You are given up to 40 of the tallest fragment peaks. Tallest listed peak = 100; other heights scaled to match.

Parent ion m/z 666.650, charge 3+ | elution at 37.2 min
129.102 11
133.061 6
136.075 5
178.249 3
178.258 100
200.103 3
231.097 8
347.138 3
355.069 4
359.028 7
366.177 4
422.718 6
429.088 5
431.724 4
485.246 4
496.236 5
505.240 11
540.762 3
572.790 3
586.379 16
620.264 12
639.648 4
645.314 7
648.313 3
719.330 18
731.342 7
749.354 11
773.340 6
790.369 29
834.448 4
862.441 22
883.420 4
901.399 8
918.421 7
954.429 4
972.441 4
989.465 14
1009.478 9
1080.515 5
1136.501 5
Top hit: ERAQYTLM(+15.99)AQAVDRDTN
How sure: 0.99
Mods: oxidation on M8
Matched intensity: 57%
Bonds covered: 11 of 16
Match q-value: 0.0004
Stretches of unproven order: E1-Q4, R14-T16
Peaks accounted for: y7+ at 790.369, b7+ at 862.441, y6+ at 719.330, y9+ at 989.465, y5+ at 620.264, y4+ at 505.240, b6+ at 749.354, b8+ at 1009.478, y8-NH3+ at 901.399, y8+ at 918.421, precursor-CH4SO+++ at 645.314, b6-H2O+ at 731.342, y7-NH3+ at 773.340, y1+ at 133.061, b7-H2O++ at 422.718, b8-H2O++ at 496.236, imm(Y) at 136.075, b9+ at 1080.515, y10+ at 1136.501, a7+ at 834.448, b4+ at 485.246, b7++ at 431.724, b6-H2O++ at 366.177, y9-NH3+ at 972.441, b5+ at 648.313, int. AQ at 200.103, b9++ at 540.762, int. M(+15.99)AQ at 347.138

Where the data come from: The sample derives from Homo sapiens. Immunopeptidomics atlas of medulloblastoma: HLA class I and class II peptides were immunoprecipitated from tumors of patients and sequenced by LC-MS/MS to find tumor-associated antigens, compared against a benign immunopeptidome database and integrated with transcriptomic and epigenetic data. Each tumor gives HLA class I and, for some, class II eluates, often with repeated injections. The sample: material: brain tumor tissue; clinical group: medulloblastoma; extract: HLA class II immunoprecipitation (Tü39 and L243). No protease step here; the peptides were measured undigested. Which instrument and fragmentation? Orbitrap Fusion Lumos and HCD.